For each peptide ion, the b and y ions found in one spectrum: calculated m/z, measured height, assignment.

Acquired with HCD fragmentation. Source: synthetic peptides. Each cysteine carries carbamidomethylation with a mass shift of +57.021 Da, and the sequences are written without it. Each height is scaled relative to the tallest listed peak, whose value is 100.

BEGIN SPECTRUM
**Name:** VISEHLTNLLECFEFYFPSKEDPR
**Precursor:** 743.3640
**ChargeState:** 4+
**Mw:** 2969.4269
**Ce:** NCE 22
# MZ;intensity;label
175.1190;3;y1
213.1598;13;b2
272.1717;100;y2
447.7376;10;b8++
504.2797;32;b9++
560.8217;16;b10++
574.5925;8;y13+++
617.6066;5;y14+++
625.3430;14;b11++
643.3142;10;y10++
655.3013;7;y15+++
705.3583;9;b12++
707.8355;16;y11++
781.3698;30;y12++
843.4138;6;b14++
861.3851;37;y13++
894.4680;15;b8
920.0988;16;y22+++
925.9064;61;y14++
957.7935;6;y23+++
982.4484;14;y15++
1007.5520;32;b9
1120.6361;8;b10
1249.6787;6;b11
END SPECTRUM

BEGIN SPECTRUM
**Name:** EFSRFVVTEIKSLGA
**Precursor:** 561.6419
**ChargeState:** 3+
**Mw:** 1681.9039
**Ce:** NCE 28
# MZ;intensity;label
147.0764;28;y2
364.1503;5;b3
383.6978;13;b6++
409.7346;22;y8++
433.2320;9;b7++
459.2687;7;y9++
475.2875;31;y5
588.3715;78;y6
667.3198;8;b5
703.9037;35;y13++
712.3826;8;b12++
717.4141;49;y7
766.3882;49;b6
768.9247;8;b13++
777.4379;6;y14++
818.4618;100;y8
865.4567;44;b7
917.5302;20;y9
1095.5470;7;b9
END SPECTRUM

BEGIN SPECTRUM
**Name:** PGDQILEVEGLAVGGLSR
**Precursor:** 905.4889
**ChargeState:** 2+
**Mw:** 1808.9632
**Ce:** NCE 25
# MZ;intensity;label
155.0815;2;b2
175.1190;9;y1
262.1510;9;y2
270.1085;19;b3
375.2350;3;y3
398.1670;46;b4
432.2565;8;y4
489.2780;53;y5
511.2511;62;b5
588.3464;28;y6
624.3351;40;b6
659.3835;45;y7
753.3777;49;b7
770.9383;3;y15++
772.4676;9;y8
829.4890;72;y9
852.4462;47;b8
958.5316;82;y10
981.4888;34;b9
1038.5103;10;b10
1057.6000;67;y11
1151.5942;22;b11
1186.6426;78;y12
1222.6313;15;b12
1299.7267;100;y13
1321.6998;17;b13
1378.7213;3;b14
1412.8108;18;y14
1548.8268;2;b16
END SPECTRUM

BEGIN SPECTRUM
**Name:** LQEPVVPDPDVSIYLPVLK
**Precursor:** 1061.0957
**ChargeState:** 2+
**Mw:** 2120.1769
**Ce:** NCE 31
# MZ;intensity;label
242.1499;33;b2
260.1969;4;y2
371.1925;32;b3
456.3181;29;y4
468.2453;4;b4
567.3137;12;b5
569.4021;8;y5
622.3685;6;y11++
666.3821;38;b6
728.4083;7;y13++
732.4655;10;y6
777.9425;5;y14++
876.0031;9;y16++
932.5815;7;y8
1031.6499;4;y9
1243.7296;36;y11
1455.8093;100;y13
1554.8778;11;y14
1750.9989;7;y16
END SPECTRUM

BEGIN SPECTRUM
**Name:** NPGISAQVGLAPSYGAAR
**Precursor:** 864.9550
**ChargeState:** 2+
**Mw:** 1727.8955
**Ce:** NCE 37
# MZ;intensity;label
175.1190;24;y1
212.1030;77;b2
269.1244;47;b3
382.2085;7;b4
721.3628;52;y7
792.3999;35;y8
905.4839;9;y9
962.5054;100;y10
1061.5739;49;y11
1189.6324;30;y12
1260.6696;29;y13
1347.7015;67;y14
1460.7856;7;y15
1517.8070;7;y16
END SPECTRUM

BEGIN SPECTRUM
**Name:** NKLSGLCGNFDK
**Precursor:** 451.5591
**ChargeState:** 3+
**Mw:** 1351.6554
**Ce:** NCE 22
# MZ;intensity;label
147.1128;8;y1
243.1452;6;b2
250.6450;1;b5++
262.1397;6;y2
290.6399;2;y5++
307.1870;7;b6++
356.2292;5;b3
370.6552;61;y6++
387.2024;7;b7++
409.2082;8;y3
415.7131;1;b8++
427.1973;7;y7++
443.2613;17;b4
455.7080;2;y8++
472.7346;1;b9++
499.2240;3;y9++
500.2827;69;b5
523.2511;8;y4
555.7661;6;y10++
580.2725;100;y5
613.3668;57;b6
619.8135;8;y11++
740.3032;89;y6
773.3975;2;b7
830.4189;1;b8
853.3873;1;y7
910.4088;2;y8
944.4619;1;b9
997.4407;1;y9
END SPECTRUM

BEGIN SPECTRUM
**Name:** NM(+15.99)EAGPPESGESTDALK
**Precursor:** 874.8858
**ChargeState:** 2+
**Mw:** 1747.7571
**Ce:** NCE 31
# MZ;intensity;label
147.1128;29;y1
260.1969;24;y2
262.0856;17;b2
331.2340;33;y3
391.1282;13;b3
446.2609;15;y4
462.1653;9;b4
547.3086;13;y5
567.2697;8;y11++
616.2396;18;b6
634.3406;33;y6
763.3832;11;y7
820.4047;44;y8
842.3349;18;b8
907.4367;59;y9
929.3669;8;b9
1036.4794;7;y10
1133.5321;100;y11
1418.5376;8;b14
END SPECTRUM

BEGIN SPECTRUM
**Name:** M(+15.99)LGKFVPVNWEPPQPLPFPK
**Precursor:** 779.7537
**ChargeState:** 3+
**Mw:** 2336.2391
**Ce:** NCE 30
# MZ;intensity;label
147.1128;5;y1
244.1656;16;y2
261.1267;6;b2
391.2340;3;y3
395.2200;2;b7++
462.2711;7;y8++
488.2867;12;y4
501.7757;5;b9++
510.7975;100;y9++
593.3116;4;b5
594.8154;7;b10++
692.3800;27;b6
698.4236;17;y6
888.5012;12;b8
923.5349;14;y8
1002.5441;28;b9
1020.5877;92;y9
1149.6302;7;y10
1317.6660;12;b11
1335.7096;3;y11
END SPECTRUM

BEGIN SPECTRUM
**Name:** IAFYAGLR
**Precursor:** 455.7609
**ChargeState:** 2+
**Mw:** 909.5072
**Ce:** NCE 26
# MZ;intensity;label
175.1190;4;y1
185.1284;47;b2
290.1661;1;y5++
332.1969;8;b3
345.2245;12;y3
363.7003;9;y6++
416.2616;44;y4
495.2602;1;b4
566.2973;1;b5
579.3250;49;y5
623.3188;1;b6
726.3933;100;y6
797.4304;46;y7
END SPECTRUM

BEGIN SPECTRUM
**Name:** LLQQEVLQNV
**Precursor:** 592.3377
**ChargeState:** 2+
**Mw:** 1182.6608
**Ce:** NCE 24
# MZ;intensity;label
118.0863;14;y1
227.1754;11;b2
232.1292;58;y2
355.2340;10;b3
360.1878;23;y3
473.2718;38;y4
612.3351;38;b5
711.4036;100;b6
824.4876;40;b7
952.5462;36;b8
END SPECTRUM